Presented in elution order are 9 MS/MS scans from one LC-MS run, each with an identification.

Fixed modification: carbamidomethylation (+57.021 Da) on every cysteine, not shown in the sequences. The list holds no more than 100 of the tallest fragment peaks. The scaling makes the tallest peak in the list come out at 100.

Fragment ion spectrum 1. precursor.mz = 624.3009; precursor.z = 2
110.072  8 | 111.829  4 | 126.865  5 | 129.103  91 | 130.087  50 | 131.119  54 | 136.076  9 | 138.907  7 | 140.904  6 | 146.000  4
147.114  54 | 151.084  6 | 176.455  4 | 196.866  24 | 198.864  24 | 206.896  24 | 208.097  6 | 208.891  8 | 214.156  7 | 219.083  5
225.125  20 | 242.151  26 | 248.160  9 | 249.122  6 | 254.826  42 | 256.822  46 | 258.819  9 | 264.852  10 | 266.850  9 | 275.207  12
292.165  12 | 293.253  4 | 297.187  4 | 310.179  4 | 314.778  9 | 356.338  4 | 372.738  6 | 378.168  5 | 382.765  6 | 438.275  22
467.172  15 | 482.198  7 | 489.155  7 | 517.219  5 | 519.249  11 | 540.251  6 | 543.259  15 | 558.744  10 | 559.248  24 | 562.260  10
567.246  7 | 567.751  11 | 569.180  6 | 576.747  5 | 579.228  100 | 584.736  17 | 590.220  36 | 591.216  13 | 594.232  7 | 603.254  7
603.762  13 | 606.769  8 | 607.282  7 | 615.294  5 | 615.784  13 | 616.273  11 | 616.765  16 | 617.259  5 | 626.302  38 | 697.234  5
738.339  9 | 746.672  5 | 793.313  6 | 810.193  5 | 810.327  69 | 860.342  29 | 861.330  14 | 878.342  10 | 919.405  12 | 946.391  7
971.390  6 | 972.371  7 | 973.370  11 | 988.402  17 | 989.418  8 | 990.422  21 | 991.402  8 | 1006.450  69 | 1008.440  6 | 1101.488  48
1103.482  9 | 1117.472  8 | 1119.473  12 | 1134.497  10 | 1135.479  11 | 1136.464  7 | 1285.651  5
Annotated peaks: [(147.11, "y1"), (275.21, "y2"), (438.28, "y3"), (919.41, "y7"), (1006.45, "y8"), (1134.50, "y9"), (567.75, "y9++"), (242.15, "b2"), (810.33, "b7"), (973.37, "b8"), (1101.49, "b9"), (129.10, "y1-H2O"), (130.09, "y1-NH3"), (989.42, "y8-NH3"), (1117.47, "y9-NH3"), (558.74, "y9-H2O++"), (559.25, "y9-NH3++"), (225.13, "b2-NH3"), (793.31, "b7-NH3"), (214.16, "a2"), (615.29, "prec-H2O++"), (615.78, "prec-NH3++"), (136.08, "immonium Y")]
Candidates: {"LQSNTEDYKK + a sodium ion in place of a proton (+21.982 Da) (site open)": "90%"}
Source protein: Csp37p (CSP37, Q5A9D4)
Protein positions: 85-94
Organism: Candida albicans

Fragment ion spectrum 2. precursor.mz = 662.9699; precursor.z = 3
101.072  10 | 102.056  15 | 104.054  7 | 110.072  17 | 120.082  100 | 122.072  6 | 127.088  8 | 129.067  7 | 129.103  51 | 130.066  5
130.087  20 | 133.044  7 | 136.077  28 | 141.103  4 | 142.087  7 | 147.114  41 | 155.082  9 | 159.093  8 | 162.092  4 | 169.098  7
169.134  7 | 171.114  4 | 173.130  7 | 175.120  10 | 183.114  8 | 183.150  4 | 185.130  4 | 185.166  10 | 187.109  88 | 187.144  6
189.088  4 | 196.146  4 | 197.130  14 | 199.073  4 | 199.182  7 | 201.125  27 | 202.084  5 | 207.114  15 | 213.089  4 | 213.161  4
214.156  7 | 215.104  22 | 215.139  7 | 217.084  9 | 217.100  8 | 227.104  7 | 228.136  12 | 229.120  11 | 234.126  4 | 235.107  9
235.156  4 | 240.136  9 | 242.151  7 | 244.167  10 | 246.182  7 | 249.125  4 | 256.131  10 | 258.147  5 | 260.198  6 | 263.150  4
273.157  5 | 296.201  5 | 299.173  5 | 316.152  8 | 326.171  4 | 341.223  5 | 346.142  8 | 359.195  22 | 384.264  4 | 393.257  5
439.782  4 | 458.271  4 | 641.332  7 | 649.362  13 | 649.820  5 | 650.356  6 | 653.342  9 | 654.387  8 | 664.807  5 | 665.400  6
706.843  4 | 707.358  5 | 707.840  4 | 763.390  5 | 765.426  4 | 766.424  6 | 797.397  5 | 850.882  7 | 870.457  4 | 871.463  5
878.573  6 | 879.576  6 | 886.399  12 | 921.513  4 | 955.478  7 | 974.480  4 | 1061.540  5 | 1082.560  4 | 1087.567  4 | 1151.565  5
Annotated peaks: [(147.11, "y1"), (246.18, "y2"), (393.26, "y3"), (197.13, "y3++"), (653.34, "y5"), (766.42, "y6"), (850.88, "y14++"), (886.40, "y15++"), (215.10, "b2"), (129.10, "y1-H2O"), (130.09, "y1-NH3"), (187.11, "a2"), (258.15, "a3"), (228.14, "int. VAG"), (102.06, "immonium E"), (104.05, "immonium M"), (120.08, "immonium F"), (133.04, "immonium C(cam)")]
Candidates: {"DVAGCDESKEEIMEFVK isolated at M+1": "85%", "anything else": "15%"}
Calculated mass: 1984.8758 Da
Source protein: AAA family ATPase (AFG3, Q5AJC2)
Protein positions: 288-304
Organism: Candida albicans

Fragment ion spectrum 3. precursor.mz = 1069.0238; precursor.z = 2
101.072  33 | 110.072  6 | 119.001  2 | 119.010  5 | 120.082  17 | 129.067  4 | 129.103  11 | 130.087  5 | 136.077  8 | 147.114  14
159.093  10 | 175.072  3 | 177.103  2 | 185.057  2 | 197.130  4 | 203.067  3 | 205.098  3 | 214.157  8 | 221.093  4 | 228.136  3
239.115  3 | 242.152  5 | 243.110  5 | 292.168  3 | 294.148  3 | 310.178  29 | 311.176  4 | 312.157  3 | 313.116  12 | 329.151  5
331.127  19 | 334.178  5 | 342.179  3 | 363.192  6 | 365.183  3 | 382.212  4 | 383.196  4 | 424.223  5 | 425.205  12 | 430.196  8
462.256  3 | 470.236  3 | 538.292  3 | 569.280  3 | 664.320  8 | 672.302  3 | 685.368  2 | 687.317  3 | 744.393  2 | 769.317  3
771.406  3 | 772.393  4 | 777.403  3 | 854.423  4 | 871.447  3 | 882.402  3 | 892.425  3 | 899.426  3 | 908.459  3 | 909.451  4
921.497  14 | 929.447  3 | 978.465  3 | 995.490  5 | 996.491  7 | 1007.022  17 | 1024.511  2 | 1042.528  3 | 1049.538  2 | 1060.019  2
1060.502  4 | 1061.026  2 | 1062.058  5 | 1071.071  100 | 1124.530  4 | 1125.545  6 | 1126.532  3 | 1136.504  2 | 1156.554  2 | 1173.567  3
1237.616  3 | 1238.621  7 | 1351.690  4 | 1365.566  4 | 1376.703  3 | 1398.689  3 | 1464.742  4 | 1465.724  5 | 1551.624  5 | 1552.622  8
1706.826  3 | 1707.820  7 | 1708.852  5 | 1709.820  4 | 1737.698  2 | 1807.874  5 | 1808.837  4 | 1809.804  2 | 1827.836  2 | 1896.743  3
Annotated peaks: [(147.11, "y1"), (310.18, "y2"), (425.21, "y3"), (538.29, "y4"), (685.37, "y5"), (772.39, "y6"), (909.45, "y7"), (996.49, "y8"), (1125.55, "y9"), (1238.62, "y10"), (1351.69, "y11"), (1465.72, "y12"), (1707.82, "y14"), (854.42, "y14++"), (203.07, "b2"), (331.13, "b3"), (430.20, "b4"), (672.30, "b6"), (899.43, "b8"), (1827.84, "b16"), (129.10, "y1-H2O"), (130.09, "y1-NH3"), (292.17, "y2-H2O"), (892.43, "y7-NH3"), (978.47, "y8-H2O"), (185.06, "b2-H2O"), (313.12, "b3-H2O"), (769.32, "b7-NH3"), (882.40, "b8-NH3"), (995.49, "b9-NH3"), (1124.53, "b10-NH3"), (175.07, "a2"), (1060.02, "prec-H2O++"), (1060.50, "prec-NH3++"), (342.18, "int. QVN"), (470.24, "int. QVNQ"), (101.07, "immonium Q"), (110.07, "immonium H"), (120.08, "immonium F"), (136.08, "immonium Y")]
Candidates: {"DSQVNQNLLESHSFIN[+0.9840]YK": "99%"}
Calculated mass: 2136.0124 Da
Source protein: Aconitate hydratase, mitochondrial (ACO1, P82611)
Protein positions: 26-43
Organism: Candida albicans

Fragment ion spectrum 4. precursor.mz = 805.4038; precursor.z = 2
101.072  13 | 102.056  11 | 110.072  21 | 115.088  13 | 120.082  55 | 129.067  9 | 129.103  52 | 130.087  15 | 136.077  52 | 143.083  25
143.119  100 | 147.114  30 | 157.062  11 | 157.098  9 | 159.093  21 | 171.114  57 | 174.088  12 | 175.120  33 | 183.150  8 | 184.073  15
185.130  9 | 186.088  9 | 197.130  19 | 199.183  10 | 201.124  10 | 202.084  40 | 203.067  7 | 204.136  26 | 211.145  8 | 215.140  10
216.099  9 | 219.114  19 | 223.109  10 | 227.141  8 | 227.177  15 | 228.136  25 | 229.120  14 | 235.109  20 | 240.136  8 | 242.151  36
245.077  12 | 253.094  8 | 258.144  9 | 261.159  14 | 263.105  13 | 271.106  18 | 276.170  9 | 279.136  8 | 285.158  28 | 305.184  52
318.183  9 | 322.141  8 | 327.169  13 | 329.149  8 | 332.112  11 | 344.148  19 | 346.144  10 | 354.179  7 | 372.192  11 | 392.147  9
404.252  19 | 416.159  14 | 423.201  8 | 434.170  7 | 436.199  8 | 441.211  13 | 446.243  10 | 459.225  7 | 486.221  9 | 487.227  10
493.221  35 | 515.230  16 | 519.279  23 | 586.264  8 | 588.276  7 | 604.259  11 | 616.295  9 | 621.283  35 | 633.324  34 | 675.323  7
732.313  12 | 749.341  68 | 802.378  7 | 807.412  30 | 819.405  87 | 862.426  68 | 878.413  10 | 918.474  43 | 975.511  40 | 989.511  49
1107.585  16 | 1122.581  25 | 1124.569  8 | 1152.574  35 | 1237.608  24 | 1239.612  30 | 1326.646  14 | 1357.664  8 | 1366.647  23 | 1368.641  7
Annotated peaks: [(175.12, "y1"), (276.17, "y2"), (436.20, "y3"), (493.22, "y4"), (621.28, "y5"), (749.34, "y6"), (862.43, "y7"), (975.51, "y8"), (1122.58, "y9"), (1237.61, "y10"), (1366.65, "y11"), (143.08, "b2"), (242.15, "b3"), (486.22, "b5"), (604.26, "y5-NH3"), (732.31, "y6-NH3"), (423.20, "y7-NH3++"), (115.09, "a2"), (344.15, "int. VED"), (392.15, "int. EDF"), (101.07, "immonium Q"), (102.06, "immonium E"), (120.08, "immonium F")]
Candidates: {"AAVEDFLLQQGCTR isolated at M+2": "99%"}
Calculated mass: 1606.7773 Da
Source protein: Pentafunctional AROM polypeptide (ARO1, Q5AME2)
Protein positions: 89-102
Organism: Candida albicans

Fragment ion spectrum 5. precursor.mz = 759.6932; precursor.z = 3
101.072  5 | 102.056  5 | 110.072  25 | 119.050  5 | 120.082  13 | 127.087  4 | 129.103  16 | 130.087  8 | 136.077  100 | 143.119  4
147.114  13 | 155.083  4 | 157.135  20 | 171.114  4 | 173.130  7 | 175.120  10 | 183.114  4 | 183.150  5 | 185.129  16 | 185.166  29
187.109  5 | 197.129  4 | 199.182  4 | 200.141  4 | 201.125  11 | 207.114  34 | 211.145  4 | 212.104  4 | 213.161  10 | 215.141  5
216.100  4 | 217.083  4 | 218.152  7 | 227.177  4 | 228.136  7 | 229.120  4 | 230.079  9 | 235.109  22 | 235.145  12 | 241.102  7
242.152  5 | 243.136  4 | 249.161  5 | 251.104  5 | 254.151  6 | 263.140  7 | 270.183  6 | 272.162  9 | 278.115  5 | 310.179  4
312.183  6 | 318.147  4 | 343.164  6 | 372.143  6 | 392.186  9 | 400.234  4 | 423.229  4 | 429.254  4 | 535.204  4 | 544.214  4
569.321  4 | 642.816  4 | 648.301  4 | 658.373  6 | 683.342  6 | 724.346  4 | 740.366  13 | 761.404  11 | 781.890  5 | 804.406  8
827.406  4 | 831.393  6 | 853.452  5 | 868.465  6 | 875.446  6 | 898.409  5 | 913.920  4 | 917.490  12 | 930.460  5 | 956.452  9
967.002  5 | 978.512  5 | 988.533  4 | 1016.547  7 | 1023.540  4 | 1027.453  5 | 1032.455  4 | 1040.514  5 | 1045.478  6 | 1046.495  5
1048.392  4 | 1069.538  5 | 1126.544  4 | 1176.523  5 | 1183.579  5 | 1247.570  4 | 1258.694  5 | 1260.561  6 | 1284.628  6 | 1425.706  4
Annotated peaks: [(147.11, "y1"), (423.23, "y3"), (683.34, "y5"), (740.37, "y6"), (853.45, "y7"), (1032.46, "y17++"), (213.16, "b2"), (1260.56, "b11"), (129.10, "y1-H2O"), (130.09, "y1-NH3"), (185.17, "a2"), (318.15, "int. GPY"), (392.19, "int. DYL"), (102.06, "immonium E"), (110.07, "immonium H"), (120.08, "immonium F"), (136.08, "immonium Y")]
Candidates: {"LVYGEHGPYEDYLGPYFEK isolated at M+1": "90%"}
Calculated mass: 2275.0474 Da
Source protein: Transmembrane protein 135 N-terminal domain-containing protein (CAALFM_C106920CA, A0A1D8PDY5)
Protein positions: 231-249
Organism: Candida albicans

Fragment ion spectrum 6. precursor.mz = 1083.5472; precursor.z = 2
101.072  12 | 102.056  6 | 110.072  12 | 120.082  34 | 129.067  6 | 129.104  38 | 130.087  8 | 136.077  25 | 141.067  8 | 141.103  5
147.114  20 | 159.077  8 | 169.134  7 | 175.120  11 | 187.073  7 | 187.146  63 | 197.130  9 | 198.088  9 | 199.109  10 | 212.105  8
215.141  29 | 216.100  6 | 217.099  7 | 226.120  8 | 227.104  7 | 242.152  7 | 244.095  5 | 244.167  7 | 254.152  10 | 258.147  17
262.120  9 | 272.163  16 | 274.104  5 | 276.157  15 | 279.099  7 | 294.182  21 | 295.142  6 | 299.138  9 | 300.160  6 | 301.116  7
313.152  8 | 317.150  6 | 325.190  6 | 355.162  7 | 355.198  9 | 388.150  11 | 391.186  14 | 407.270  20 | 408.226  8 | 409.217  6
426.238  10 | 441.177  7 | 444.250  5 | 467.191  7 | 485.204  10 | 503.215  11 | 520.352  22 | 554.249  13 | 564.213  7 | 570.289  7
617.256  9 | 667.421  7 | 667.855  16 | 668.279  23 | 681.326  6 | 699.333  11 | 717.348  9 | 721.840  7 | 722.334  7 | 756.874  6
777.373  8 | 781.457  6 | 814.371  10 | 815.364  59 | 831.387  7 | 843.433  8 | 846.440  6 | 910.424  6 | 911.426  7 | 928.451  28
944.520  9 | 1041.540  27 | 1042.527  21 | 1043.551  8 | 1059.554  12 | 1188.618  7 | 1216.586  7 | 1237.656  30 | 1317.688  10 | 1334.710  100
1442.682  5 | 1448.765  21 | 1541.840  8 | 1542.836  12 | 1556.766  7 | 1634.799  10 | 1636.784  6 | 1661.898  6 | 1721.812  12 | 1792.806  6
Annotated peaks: [(147.11, "y1"), (276.16, "y2"), (391.19, "y3"), (554.25, "y4"), (815.36, "y6"), (1041.54, "y8"), (1334.71, "y11"), (667.86, "y11++"), (1448.77, "y12"), (1634.80, "y14"), (215.14, "b2"), (272.16, "b3"), (444.25, "b5"), (717.35, "b8"), (831.39, "b9"), (928.45, "b10"), (1237.66, "b13"), (129.10, "y1-H2O"), (130.09, "y1-NH3"), (258.15, "y2-H2O"), (1317.69, "y11-NH3"), (197.13, "b2-H2O"), (254.15, "b3-H2O"), (355.20, "b4-H2O"), (426.24, "b5-H2O"), (570.29, "b7-H2O"), (699.33, "b8-H2O"), (814.37, "b9-NH3"), (910.42, "b10-H2O"), (911.43, "b10-NH3"), (187.15, "a2"), (244.17, "a3"), (141.07, "int. GT-H2O"), (159.08, "int. GT"), (187.07, "int. GE"), (198.09, "int. ASG-H2O"), (212.11, "int. NP"), (216.10, "int. ASG"), (244.10, "int. EN"), (262.12, "int. FN"), (274.10, "int. SGE"), (279.10, "int. YD"), (294.18, "int. PPV"), (301.12, "int. GEN"), (317.15, "int. GTAS"), (388.15, "int. SGEN"), (407.27, "int. PPVL"), (408.23, "int. NPPV"), (520.35, "int. PPVLI"), (667.42, "int. PPVLIF"), (102.06, "immonium E"), (120.08, "immonium F"), (136.08, "immonium Y")]
Candidates: {"TIGTASGENPPVLIFNYDEK isolated at M+1": "99%"}
Calculated mass: 2164.0688 Da
Source protein: Uncharacterized protein (CAALFM_C303080WA, Q5AEG3)
Protein positions: 42-61
Organism: Candida albicans

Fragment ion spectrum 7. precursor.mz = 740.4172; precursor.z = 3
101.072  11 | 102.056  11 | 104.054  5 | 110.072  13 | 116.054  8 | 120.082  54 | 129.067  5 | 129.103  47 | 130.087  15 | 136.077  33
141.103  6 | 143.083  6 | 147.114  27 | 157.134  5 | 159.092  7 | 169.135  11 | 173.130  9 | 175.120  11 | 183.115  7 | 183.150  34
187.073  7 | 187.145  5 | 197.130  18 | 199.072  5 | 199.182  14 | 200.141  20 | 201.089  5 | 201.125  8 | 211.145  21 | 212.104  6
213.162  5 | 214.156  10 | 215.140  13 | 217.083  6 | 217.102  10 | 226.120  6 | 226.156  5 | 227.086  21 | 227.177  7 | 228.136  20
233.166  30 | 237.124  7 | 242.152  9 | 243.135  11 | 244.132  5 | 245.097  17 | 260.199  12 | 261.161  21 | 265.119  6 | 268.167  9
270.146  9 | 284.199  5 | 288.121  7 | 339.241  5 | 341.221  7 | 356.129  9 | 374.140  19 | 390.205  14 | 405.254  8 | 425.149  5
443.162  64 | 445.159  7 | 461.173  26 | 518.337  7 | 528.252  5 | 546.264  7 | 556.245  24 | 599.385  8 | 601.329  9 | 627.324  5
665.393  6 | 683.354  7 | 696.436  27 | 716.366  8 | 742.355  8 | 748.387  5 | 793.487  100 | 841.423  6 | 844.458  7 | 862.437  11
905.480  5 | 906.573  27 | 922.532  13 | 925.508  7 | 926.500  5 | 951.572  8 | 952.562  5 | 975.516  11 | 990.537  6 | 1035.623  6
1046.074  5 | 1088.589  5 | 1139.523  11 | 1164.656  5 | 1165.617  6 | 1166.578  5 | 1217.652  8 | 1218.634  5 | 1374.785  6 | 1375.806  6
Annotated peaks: [(147.11, "y1"), (260.20, "y2"), (922.53, "y8"), (1035.62, "y9"), (1164.66, "y10"), (1374.79, "y12"), (226.16, "b2"), (339.24, "b3"), (716.37, "b6"), (844.46, "b7"), (129.10, "y1-H2O"), (130.09, "y1-NH3"), (102.06, "immonium E"), (120.08, "immonium F"), (136.08, "immonium Y")]
Candidates: {"KPIFDDKPIEIGELTYVIK isolated at M+1": "90%"}
Calculated mass: 2217.2297 Da
Source protein: t-SNARE syntaxin (CAALFM_C100660CA, Q5ABD1)
Protein positions: 72-90
Organism: Candida albicans

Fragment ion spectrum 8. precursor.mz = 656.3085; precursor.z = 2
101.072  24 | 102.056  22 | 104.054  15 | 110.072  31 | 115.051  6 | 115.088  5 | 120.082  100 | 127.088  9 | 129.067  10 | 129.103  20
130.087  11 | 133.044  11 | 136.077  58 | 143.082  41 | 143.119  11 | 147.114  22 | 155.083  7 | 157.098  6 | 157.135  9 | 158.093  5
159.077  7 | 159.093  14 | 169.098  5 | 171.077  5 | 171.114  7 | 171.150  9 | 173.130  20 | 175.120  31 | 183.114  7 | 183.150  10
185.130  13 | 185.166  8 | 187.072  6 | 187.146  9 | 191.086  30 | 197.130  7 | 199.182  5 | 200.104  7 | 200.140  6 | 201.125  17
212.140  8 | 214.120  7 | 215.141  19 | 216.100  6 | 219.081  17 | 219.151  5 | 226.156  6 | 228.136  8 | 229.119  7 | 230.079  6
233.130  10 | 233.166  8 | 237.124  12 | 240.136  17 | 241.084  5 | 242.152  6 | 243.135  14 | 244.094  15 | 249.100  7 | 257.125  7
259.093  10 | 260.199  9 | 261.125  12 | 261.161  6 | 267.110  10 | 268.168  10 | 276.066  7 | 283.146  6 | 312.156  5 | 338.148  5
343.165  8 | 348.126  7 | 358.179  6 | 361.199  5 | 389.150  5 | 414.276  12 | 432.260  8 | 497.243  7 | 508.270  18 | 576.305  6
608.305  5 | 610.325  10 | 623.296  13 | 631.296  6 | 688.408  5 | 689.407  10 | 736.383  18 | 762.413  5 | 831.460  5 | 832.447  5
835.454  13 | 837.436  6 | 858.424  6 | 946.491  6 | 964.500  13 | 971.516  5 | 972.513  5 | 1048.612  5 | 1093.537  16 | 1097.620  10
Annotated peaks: [(175.12, "y1"), (361.20, "y2"), (508.27, "y3"), (623.30, "y4"), (736.38, "y5"), (835.45, "y6"), (964.50, "y7"), (1093.54, "y8"), (219.08, "b2"), (348.13, "b3"), (158.09, "y1-NH3"), (946.49, "y7-H2O"), (191.09, "a2"), (102.06, "immonium E"), (104.05, "immonium M"), (120.08, "immonium F"), (159.09, "immonium W")]
Candidates: {"SMEEVIDFWR": "99%"}
Calculated mass: 1310.5965 Da
Source protein: RNA-binding protein RMD9, mitochondrial (RMD9, Q5A2V2)
Protein positions: 369-378
Organism: Candida albicans
Peptide ends: one end was not made by the enzyme

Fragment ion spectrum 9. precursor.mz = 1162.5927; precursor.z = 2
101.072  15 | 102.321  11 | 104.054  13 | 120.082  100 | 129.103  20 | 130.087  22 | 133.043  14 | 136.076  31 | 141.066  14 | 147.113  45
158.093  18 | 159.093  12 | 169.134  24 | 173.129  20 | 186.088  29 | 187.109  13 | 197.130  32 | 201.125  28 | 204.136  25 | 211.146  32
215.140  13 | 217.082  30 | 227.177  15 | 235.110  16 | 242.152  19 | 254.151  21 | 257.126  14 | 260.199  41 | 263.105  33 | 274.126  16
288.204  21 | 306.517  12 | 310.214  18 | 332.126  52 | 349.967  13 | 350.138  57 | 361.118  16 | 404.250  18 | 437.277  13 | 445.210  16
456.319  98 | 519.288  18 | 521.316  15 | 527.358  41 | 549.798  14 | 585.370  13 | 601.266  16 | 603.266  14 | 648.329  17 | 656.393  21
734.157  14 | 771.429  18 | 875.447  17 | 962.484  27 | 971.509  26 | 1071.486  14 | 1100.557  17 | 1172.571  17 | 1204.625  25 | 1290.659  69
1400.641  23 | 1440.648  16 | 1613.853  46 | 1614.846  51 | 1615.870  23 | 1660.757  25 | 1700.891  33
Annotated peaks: [(147.11, "y1"), (204.14, "y2"), (404.25, "y4"), (648.33, "y6"), (875.45, "y8"), (962.48, "y9"), (1290.66, "y12"), (1613.85, "y15"), (1700.89, "y16"), (263.11, "b2"), (350.14, "b3"), (129.10, "y1-H2O"), (130.09, "y1-NH3"), (187.11, "y2-NH3"), (332.13, "b3-H2O"), (445.21, "b4-H2O"), (235.11, "a2"), (101.07, "immonium Q"), (120.08, "immonium F"), (133.04, "immonium C(cam)"), (1614.85, "y15 13C")]
Candidates: {"FDSICSPLLSQLSNIEDSIGK isolated at M+1": "99%"}
Calculated mass: 2322.1413 Da
Source protein: U3 small nucleolar RNA-associated protein 10 (UTP10, Q59ZX6)
Protein positions: 1692-1712
Organism: Candida albicans

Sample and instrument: The sample comes from Candida albicans. Sample details: material: isolated mitochondria; extract: FASP trypsin digest. Proteins were subjected to digestion with trypsin. The peptide ions were fragmented by HCD; the mass spectrometer was LTQ Orbitrap Elite.